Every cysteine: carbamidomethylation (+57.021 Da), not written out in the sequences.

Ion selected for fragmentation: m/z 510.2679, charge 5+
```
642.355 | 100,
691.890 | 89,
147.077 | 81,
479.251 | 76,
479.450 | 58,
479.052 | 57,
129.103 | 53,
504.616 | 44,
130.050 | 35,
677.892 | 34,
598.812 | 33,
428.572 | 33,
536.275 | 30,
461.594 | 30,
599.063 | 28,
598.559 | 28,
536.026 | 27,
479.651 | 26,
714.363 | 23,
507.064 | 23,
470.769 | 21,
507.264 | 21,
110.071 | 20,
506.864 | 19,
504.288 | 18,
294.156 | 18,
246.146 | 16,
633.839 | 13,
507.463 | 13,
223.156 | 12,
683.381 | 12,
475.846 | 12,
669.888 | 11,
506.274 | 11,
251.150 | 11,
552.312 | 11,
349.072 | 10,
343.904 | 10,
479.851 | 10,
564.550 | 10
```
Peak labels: 110.071 immonium H | 129.103 a2 | 294.156 b3 | 479.052 y19^5 | 479.251 y19^5 isotope | 479.450 y19^5 2nd isotope | 479.651 y19^5 3rd isotope | 504.288 b5 | 506.864 precursor-NH3^5 | 507.064 precursor-NH3^5 isotope | 507.264 precursor-NH3^5 2nd isotope | 507.463 precursor-NH3^5 3rd isotope | 552.312 y13+++ | 714.363 y17+++
Proposed peptide: GVHIPNCDKKGFYKKKQCRPS
Confidence in the match: 60%
Other candidates: none found

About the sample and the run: Sample: Homo sapiens. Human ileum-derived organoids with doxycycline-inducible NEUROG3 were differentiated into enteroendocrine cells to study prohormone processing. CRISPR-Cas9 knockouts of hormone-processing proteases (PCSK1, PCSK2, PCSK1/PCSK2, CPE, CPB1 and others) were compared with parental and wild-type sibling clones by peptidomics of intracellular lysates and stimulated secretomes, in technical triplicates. No protease was used to prepare these peptides. Acquired on Orbitrap Exploris 480.